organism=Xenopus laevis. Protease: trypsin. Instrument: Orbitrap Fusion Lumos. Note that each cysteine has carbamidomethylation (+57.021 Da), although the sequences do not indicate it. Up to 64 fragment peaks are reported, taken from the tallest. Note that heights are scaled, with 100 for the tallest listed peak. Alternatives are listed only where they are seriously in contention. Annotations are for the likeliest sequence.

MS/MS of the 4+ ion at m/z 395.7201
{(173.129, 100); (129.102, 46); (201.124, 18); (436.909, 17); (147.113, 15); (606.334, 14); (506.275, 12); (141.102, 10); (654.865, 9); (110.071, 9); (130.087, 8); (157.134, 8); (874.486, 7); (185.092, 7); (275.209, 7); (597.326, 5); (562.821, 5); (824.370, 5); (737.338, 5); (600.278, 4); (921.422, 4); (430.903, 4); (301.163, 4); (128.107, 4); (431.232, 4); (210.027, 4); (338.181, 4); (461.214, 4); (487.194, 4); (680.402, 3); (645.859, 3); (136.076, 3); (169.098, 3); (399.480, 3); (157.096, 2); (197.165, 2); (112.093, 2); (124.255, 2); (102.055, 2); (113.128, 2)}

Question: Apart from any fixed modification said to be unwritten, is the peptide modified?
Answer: No, none to report.

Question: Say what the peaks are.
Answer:
* 102.06 = immonium E
* 110.07 = immonium H
* 129.10 = y(1)-H2O
* 130.09 = y(1)-NH3
* 136.08 = immonium Y
* 141.10 = int(AP-CO)
* 147.11 = y(1)
* 169.10 = int(AP)
* 173.13 = a(2)
* 185.09 = int(PS)
* 201.12 = b(2)
* 275.21 = y(2)
* 338.18 = int(SIH)
* 436.91 = y(11)(3+)
* 487.19 = int(GHEY)
* 506.28 = y(8)(2+)
* 562.82 = y(9)(2+)
* 597.33 = y(10)-H2O(2+)
* 606.33 = y(10)(2+)
* 645.86 = y(11)-H2O(2+)
* 654.87 = y(11)(2+)
* 680.40 = y(5)
* 874.49 = y(7)

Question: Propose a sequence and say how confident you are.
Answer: SLAPSIHGHEYIKK (near certain, 99%)

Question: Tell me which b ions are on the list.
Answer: b2.

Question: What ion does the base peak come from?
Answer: The annotation at m/z 173.129 is a(2), which stands for the first 2 residues (SL), charge 1+, minus CO.

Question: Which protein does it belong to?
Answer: Maternal DNA replication licensing factor mcm3 (mmcm3, P49739), residues 302 to 315.